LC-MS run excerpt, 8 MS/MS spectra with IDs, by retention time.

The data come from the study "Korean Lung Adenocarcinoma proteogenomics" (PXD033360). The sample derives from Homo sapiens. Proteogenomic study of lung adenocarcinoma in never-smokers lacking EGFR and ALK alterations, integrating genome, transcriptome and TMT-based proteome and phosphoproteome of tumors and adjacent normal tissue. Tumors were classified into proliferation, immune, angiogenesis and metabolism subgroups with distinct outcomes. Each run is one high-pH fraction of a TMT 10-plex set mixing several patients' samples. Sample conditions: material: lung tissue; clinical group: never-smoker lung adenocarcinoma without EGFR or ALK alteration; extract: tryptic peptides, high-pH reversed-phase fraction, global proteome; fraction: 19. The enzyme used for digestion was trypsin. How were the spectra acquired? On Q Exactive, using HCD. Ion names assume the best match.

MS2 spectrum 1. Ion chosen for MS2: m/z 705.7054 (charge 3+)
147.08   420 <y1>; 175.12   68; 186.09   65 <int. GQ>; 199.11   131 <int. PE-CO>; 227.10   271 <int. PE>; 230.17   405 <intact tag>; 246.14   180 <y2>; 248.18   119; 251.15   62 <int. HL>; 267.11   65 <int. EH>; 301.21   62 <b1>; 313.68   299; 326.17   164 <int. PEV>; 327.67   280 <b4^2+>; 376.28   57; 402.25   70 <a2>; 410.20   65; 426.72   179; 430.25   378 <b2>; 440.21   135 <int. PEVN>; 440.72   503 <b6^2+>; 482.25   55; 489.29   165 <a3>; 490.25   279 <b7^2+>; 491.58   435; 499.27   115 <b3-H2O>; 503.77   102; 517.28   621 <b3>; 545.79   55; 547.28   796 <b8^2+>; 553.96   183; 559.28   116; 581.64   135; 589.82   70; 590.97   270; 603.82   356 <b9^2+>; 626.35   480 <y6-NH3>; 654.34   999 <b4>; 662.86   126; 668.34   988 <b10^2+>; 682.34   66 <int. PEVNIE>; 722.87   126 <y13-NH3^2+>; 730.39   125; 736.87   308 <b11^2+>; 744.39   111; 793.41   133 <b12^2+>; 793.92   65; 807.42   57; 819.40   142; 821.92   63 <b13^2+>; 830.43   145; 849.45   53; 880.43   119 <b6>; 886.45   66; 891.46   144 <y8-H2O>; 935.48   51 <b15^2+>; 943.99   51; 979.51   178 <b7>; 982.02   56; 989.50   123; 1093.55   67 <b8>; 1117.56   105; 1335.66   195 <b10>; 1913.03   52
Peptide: (+229.16)-AESHPEVNIEHLGQVVQ (99%)

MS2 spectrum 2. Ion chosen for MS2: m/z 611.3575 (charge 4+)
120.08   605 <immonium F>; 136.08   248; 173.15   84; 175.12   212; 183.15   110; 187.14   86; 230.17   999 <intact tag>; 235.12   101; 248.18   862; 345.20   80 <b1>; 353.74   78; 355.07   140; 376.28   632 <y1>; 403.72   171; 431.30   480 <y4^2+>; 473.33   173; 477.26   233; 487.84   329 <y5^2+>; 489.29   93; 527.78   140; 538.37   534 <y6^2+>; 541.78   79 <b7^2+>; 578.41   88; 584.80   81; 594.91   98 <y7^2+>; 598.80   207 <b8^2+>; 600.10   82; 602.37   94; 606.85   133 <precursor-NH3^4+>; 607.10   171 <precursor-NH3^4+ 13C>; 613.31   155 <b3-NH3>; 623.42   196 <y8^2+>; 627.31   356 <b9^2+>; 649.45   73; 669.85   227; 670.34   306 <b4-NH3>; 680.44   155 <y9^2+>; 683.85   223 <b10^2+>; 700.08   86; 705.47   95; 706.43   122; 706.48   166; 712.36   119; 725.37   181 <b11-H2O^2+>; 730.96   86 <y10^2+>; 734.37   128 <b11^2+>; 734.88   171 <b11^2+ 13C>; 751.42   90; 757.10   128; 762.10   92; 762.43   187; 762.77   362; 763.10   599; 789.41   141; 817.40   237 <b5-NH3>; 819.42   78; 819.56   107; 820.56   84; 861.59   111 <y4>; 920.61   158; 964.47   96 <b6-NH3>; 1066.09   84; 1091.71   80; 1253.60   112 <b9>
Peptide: (+229.16)-DREGFFTNGLTLGAK(+229.16)K(+229.16) isolated at M+1 (99%)

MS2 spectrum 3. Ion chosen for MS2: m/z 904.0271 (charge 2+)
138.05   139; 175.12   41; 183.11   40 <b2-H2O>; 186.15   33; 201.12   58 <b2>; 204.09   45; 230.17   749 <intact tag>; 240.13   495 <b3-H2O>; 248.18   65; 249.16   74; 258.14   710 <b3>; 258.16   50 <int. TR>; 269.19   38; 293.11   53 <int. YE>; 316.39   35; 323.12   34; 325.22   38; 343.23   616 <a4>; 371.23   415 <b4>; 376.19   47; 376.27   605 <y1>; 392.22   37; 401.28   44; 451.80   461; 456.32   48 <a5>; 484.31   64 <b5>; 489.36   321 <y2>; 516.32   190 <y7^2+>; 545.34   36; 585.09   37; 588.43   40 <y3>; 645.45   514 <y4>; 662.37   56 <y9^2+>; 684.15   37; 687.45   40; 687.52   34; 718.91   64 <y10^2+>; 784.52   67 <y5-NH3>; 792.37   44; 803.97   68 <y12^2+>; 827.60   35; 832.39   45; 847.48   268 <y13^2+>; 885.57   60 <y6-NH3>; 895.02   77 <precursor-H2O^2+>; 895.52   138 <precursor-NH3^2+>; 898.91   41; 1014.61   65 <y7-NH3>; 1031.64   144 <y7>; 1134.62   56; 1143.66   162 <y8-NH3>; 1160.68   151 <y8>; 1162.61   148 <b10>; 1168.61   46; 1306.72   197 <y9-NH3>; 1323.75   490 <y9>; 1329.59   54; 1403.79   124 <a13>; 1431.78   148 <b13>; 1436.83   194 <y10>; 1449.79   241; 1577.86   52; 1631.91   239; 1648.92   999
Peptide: ISGLIYEETRGVLK(+229.16) (99%)

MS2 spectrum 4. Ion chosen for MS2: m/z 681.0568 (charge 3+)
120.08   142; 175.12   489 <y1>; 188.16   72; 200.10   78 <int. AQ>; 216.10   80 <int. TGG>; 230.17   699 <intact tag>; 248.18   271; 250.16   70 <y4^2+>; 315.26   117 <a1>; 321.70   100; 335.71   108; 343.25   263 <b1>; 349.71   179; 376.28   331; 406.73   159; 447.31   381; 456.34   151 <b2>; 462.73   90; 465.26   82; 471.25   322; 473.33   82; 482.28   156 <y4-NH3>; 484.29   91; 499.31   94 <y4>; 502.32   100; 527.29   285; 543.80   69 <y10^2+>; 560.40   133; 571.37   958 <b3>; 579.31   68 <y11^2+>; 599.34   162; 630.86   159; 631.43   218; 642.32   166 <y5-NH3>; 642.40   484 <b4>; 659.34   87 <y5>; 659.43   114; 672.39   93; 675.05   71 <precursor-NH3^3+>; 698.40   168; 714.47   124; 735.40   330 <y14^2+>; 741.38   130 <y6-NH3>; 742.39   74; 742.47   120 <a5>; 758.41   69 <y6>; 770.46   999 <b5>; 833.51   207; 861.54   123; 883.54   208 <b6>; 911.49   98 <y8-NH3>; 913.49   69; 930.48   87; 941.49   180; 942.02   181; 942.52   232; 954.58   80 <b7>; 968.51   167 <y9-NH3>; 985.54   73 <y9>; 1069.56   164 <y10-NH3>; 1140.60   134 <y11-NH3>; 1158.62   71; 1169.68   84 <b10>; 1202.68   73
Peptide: (+229.16)-LLDAQLATGGLVC(+57.02)PARR isolated at M+1 (99%)

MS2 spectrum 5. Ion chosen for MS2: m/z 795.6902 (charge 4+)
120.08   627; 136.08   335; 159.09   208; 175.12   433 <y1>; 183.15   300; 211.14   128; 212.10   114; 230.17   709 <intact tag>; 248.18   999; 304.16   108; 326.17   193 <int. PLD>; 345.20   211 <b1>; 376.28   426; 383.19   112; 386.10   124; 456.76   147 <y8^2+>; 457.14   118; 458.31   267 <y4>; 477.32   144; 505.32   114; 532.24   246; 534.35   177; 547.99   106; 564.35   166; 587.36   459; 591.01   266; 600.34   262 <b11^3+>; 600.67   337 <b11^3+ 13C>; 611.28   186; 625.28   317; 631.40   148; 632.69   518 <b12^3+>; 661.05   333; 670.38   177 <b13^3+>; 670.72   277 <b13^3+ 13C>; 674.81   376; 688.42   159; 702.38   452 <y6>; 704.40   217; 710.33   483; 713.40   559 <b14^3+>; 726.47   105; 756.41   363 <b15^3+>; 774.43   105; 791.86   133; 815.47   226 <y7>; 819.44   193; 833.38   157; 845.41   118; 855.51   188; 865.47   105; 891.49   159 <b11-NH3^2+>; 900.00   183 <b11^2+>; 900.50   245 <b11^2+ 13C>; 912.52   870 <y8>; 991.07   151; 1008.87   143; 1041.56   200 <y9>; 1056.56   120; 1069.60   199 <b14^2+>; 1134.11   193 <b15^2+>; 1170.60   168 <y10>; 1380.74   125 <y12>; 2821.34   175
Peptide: (+229.16)-DLEPLK(+229.16)RTEEEPLEEPLDEALVR isolated at M+1 (99%)

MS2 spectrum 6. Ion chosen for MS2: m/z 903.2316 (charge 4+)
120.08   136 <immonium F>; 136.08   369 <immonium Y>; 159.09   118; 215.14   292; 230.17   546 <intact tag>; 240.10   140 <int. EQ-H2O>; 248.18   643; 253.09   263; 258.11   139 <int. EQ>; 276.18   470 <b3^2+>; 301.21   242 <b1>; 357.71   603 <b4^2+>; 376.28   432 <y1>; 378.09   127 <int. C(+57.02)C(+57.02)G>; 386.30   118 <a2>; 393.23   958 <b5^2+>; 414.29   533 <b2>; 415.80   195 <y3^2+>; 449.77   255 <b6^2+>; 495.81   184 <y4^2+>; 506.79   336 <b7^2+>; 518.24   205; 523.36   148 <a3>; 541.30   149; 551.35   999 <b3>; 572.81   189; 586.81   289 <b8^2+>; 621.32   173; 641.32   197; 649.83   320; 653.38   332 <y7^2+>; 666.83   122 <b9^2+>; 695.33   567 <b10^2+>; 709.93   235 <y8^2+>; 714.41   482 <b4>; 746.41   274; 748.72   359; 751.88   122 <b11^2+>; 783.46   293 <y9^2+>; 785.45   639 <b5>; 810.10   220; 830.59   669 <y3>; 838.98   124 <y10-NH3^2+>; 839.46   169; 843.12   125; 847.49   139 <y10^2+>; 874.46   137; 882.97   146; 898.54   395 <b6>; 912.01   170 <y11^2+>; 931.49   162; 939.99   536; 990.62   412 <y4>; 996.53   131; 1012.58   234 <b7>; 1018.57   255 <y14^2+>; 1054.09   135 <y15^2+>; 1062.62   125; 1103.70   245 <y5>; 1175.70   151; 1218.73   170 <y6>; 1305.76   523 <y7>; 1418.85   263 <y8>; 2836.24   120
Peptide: (+229.16)-AIHYALNC(+57.02)C(+57.02)GLAGGVEQFISDIC(+57.02)PK(+229.16)K(+229.16) isolated at M+1 (99%)

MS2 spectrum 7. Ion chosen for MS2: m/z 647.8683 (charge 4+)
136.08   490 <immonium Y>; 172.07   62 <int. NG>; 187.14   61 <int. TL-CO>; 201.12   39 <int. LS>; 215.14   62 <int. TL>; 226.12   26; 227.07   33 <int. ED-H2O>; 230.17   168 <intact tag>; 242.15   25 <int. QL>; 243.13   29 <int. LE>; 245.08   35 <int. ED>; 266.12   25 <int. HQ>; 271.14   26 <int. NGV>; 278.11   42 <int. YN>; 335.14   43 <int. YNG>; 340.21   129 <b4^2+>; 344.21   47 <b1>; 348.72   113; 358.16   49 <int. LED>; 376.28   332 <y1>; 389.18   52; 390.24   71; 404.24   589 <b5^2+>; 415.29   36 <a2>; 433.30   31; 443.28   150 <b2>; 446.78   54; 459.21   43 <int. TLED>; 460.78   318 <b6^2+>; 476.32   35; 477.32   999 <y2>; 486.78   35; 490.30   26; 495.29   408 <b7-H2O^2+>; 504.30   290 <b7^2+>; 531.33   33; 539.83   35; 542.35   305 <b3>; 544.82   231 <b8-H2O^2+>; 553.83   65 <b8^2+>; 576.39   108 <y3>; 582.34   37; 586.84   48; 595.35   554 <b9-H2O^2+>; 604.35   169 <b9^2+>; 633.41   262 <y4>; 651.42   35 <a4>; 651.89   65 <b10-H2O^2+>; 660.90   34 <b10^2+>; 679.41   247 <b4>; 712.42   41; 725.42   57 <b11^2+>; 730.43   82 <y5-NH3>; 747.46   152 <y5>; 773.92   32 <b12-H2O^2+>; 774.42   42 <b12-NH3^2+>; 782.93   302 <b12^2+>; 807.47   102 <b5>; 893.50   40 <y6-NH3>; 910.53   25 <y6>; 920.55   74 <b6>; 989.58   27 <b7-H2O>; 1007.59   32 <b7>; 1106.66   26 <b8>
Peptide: (+229.16)-NVVHQLSVTLEDLYNGVTK(+229.16) isolated at M+1 (99%)

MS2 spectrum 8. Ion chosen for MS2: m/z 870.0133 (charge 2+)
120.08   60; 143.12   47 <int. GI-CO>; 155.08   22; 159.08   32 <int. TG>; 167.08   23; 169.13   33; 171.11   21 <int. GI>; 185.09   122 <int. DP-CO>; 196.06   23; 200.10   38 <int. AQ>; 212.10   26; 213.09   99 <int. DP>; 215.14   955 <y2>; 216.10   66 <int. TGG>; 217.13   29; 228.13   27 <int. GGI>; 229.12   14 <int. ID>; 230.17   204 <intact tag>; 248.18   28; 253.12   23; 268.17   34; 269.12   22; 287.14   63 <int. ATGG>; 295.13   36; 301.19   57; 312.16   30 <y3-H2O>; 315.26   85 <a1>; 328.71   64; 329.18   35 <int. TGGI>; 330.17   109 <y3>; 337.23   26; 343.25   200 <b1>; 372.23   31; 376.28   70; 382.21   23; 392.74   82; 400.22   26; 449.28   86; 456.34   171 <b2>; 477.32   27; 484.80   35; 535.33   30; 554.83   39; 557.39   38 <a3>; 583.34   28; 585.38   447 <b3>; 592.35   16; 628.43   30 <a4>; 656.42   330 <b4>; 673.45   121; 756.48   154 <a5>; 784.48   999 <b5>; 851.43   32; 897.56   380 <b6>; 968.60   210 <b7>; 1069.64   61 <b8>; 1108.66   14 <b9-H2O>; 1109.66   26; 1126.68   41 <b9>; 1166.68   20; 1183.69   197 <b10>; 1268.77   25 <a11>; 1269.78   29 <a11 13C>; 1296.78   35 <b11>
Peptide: (+229.16)-LLEAQIATGGIIDPV (99%)